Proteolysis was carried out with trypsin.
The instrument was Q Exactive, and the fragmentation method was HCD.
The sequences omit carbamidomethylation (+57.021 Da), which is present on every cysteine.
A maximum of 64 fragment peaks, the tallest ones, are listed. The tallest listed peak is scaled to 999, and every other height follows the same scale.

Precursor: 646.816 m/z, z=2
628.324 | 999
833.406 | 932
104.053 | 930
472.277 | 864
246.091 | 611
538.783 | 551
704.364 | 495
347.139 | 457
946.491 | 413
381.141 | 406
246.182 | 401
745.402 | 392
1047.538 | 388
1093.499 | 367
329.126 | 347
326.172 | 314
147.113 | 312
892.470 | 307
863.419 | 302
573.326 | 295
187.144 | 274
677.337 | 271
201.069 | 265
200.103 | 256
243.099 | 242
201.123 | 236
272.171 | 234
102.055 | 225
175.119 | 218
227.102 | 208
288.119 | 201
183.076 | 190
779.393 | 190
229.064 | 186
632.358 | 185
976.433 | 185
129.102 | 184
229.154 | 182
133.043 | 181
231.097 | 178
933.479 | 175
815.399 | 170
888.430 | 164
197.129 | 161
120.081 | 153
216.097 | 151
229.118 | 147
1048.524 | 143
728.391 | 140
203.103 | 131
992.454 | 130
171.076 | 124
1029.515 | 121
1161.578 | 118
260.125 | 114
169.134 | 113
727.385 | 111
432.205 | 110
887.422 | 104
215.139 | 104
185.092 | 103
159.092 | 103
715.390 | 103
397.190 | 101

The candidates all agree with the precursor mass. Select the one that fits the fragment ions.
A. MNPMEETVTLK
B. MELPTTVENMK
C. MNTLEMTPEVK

Which one? C, MNTLEMTPEVK. Matched b and y ion counts: 4 for A, 2 for B and 11 for C.

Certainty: very strong
Fragment matches:
- 147.11: y1
- 246.18: y2
- 472.28: y4
- 573.33: y5
- 704.36: y6
- 833.41: y7
- 946.49: y8
- 1047.54: y9
- 1161.58: y10
- 246.09: b2
- 347.14: b3
- 129.10: y1-H2O
- 229.15: y2-NH3
- 815.40: y7-H2O
- 229.06: b2-NH3
- 329.13: b3-H2O
- 187.14: int(TL-CO)
- 197.13: int(TL-H2O)
- 201.12: int(EV-CO)
- 215.14: int(TL)
- 216.10: int(NT)
- 227.10: int(PE)
- 229.12: int(EV)
- 326.17: int(PEV)
- 102.06: imm. E
- 104.05: imm. M